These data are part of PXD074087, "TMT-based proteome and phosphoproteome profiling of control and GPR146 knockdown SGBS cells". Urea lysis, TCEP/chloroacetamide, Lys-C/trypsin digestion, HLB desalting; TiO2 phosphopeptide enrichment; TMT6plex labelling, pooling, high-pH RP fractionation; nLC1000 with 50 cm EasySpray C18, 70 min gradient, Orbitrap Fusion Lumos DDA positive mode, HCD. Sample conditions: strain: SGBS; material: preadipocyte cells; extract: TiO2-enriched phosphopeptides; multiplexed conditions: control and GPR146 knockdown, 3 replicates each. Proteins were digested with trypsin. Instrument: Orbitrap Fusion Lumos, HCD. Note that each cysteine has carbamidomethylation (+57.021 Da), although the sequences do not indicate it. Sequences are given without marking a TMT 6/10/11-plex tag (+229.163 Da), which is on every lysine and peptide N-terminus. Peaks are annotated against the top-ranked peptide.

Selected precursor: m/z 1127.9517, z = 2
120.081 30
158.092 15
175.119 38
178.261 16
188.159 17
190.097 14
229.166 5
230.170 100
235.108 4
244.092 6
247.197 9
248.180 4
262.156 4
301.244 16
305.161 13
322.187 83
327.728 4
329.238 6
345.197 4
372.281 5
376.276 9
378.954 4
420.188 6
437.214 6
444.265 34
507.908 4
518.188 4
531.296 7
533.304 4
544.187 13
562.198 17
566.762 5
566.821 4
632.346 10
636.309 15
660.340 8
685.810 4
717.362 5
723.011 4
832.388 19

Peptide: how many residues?
Peptide length = 18 residues.

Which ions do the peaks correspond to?
* 230.17 = tag ion
* 322.19 = y2
* 175.12 = y1
* 444.27 = b2
* 120.08 = imm F
* 832.39 = b6
* 301.24 = a1
* 158.09 = y1-NH3
* 636.31 = y6
* 305.16 = y2-NH3
* 632.35 = a4
* 660.34 = b4
* 531.30 = b3
* 437.21 = y3
* 420.19 = y3-NH3
* 244.09 = internal EN
* 329.24 = b1
* 717.36 = b5

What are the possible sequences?
VDSEGDFS(+79.97)ENDDAAGDFR
Confidence: almost certain, 99%

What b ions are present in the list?
b1, b2, b3, b4, b5 and b6.

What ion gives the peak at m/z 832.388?
The peak at m/z 832.388 is assigned to b6, which represents the first 6 residues (VDSEGD), charge 1+.

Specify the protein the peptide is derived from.
A-kinase anchor protein 8 (AKAP8, O43823), residues 321 to 338.

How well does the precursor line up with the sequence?
Error -0.6 ppm vs. calculated m/z 1127.9524.